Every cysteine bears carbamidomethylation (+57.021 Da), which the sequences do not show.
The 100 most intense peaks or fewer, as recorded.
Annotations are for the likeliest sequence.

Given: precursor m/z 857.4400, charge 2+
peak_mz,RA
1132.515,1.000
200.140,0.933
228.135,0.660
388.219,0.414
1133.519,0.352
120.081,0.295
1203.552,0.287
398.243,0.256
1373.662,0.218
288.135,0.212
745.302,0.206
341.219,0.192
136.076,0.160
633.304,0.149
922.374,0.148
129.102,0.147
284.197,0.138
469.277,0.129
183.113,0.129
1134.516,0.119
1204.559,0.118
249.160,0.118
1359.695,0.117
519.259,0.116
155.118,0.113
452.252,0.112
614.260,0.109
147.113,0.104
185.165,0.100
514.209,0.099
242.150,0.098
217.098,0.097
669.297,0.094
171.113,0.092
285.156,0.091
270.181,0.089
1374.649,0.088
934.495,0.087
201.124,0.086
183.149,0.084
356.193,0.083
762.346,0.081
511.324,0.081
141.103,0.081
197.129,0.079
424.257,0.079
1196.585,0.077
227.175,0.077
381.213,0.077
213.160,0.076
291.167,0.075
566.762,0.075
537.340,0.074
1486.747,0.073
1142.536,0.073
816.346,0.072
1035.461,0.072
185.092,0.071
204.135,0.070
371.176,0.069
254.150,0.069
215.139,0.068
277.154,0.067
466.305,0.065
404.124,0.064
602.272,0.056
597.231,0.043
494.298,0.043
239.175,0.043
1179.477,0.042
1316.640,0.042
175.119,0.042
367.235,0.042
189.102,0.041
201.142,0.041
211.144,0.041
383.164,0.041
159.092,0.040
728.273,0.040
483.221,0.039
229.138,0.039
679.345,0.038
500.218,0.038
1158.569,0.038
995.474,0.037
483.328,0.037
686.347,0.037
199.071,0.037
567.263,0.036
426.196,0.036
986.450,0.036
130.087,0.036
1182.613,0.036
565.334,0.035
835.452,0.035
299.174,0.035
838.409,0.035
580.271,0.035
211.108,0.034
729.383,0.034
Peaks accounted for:
147.11 → y1
204.14 → y2
291.17 → y3
388.22 → y4
519.26 → y5
633.30 → y6
762.35 → y7
922.37 → y8
1035.46 → y9
1132.52 → y10
566.76 → y10 2+
1203.55 → y11
1316.64 → y12
1373.66 → y13
1486.75 → y14
228.14 → b2
341.22 → b3
398.24 → b4
511.32 → b5
129.10 → y1-H2O
130.09 → y1-NH3
211.11 → b2-NH3
381.21 → b4-NH3
494.30 → b5-NH3
565.33 → b6-NH3
200.14 → a2
483.33 → a5
171.11 → int(IG)
183.15 → int(PL-CO)
185.09 → int(PS)
211.14 → int(PL)
227.18 → int(II)
242.15 → int(GLA)
284.20 → int(IIG)
371.18 → int(PLC)
404.12 → int(CEN)
500.22 → int(PLCE)
614.26 → int(PLCEN)
745.30 → int(PLCENM)
201.14 → a2 iso1
229.14 → b2 iso1
567.26 → y10 2+ iso1
1133.52 → y10 iso1
1134.52 → y10 iso2
1204.56 → y11 iso1
Leading candidate: NIIGLAPLCENMPSGK 0.99
Mods: only the fixed ones | Elemental formula: C73H124N20O23S2 | Bond coverage: 14 of 15 | Organism: Homo sapiens | Precursor neutral mass: 1712.865 Da

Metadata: The sample material stems from Homo sapiens. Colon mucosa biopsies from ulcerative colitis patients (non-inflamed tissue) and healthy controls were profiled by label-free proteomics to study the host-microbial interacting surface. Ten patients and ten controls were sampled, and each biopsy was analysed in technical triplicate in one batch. Sample conditions: material: colon mucosa biopsy (sigmoid); clinical group: ulcerative colitis (non-inflamed tissue); method: nanoLC C18, Q Exactive Plus, positive DDA, label-free. Ion dissociation was performed by HCD.